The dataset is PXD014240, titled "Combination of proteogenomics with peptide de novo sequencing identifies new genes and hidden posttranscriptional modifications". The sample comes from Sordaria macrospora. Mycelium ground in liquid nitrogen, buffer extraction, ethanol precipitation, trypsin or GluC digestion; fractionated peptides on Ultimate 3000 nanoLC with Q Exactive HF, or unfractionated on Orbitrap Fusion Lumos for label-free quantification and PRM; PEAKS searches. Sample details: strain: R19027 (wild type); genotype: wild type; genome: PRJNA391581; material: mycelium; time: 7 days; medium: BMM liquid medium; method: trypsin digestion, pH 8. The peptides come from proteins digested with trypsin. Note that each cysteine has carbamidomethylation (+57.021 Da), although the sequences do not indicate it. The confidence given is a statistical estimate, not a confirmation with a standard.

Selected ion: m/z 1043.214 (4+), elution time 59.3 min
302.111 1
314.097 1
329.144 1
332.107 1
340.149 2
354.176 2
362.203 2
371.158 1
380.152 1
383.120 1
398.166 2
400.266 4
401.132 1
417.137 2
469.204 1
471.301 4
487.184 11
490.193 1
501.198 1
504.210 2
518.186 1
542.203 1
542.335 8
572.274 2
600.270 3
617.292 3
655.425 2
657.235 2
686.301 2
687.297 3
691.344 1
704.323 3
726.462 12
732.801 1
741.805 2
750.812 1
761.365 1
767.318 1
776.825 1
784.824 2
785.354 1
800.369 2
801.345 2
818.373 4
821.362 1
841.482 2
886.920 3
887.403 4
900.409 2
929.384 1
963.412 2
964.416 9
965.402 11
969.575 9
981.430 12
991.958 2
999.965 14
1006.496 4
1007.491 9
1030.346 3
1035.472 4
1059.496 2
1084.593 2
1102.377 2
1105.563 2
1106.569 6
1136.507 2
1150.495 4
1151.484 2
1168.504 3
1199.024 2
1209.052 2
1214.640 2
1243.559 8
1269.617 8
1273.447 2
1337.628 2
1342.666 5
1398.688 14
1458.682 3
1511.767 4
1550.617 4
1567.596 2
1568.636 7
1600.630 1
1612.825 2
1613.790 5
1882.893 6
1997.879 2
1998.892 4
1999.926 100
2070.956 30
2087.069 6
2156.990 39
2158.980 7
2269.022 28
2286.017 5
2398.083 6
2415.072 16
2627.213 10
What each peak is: 400.266 y3 +KPR, 471.301 y4 +A, 542.335 y5 +A, 655.425 y6 +L, 726.462 y7 +A, 841.482 y8 +D, 969.575 y9 +K, 1084.593 y10 +D, 362.203 y10+++, 1342.666 y12 +EE, 886.920 y16++, 1998.892 y18 +PE, 999.965 y18++, 1035.472 y19++ +A, 2156.990 y20 +S, 2286.017 y21 +Q(+0.98), 2415.072 y22 +E, 1243.559 y23++ +A, 504.210 b4, 617.292 b5 +L, 704.323 b6 +S, 818.373 b7 +N, 981.430 b8 +Y, 785.354 y14-NH3++, 2269.022 y21-NH3, 2398.083 y22-NH3, 1199.024 y22-H2O++, 340.149 b3-NH3, 487.184 b4-NH3, 600.270 b5-NH3, 686.301 b6-H2O, 687.297 b6-NH3, 800.369 b7-H2O, 801.345 b7-NH3, 963.412 b8-H2O, 964.416 b8-NH3, 1150.495 b9-NH3, 1568.636 b13-NH3, 302.111 internal WD, 314.097 internal DDT-H2O, 332.107 internal DDT, 417.137 internal WDD, 518.186 internal WDDT, 542.203 internal PEGEE, 657.235 internal PEGEED
Interpretation: QLDM(+15.99)LSNYWDDTSVAEQ(+0.98)SAPEGEEDEEDKDALAAKPR, strong / QLDM(+15.99)LSNYWDDTSVAEQSAPEGEEDEEDKDALAAKPR isolated at M+1, very weak
Mods: oxidation on M4 and deamidation on Q17 | Molecular formula: C174H265N45O72S | Calculated mass: 4168.8179 Da | Share of listed intensity explained: 47% | Bond coverage: 21 of 36 | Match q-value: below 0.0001 | Protein: Uncharacterized protein (SMACR_08289, A0A8S8ZPF2) | Residues: 174-210 | Protein's organism: Sordaria macrospora | Measured neutral mass: 4168.827 Da